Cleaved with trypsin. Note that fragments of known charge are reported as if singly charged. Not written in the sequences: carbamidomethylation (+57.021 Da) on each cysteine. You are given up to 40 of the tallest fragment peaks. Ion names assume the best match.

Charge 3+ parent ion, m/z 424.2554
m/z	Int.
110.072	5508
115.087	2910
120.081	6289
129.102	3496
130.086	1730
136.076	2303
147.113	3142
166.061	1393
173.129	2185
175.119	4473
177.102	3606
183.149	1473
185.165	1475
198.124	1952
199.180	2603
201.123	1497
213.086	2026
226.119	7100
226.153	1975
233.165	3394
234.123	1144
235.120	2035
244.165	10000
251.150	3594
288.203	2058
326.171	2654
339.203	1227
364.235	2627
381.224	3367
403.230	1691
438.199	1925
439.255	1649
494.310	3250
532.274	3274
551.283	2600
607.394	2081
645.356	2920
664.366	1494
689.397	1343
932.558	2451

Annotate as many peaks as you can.
y_1 (147.113); y_2 (244.165); y_3 (381.224); y_4 (494.310); y_5 (607.394); y_8 (932.558); b_3 (339.203); b_5 (551.283); b_6 (664.366); y_1-H2O (129.102); y_1-NH3 (130.086); y_2-H2O (226.153); a_2 (183.149); internal PDL (326.171); internal LIH (364.235); internal PQPD (438.199); internal PDLL (439.255); internal PDLLIH (689.397); Imm-H (110.072)

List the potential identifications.
LPQPDLLIHPK
Probability correct: 99%
Also possible: nothing close

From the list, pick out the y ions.
y1, y2, y3, y4, y5 and y8.

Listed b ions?
b3, b5 and b6.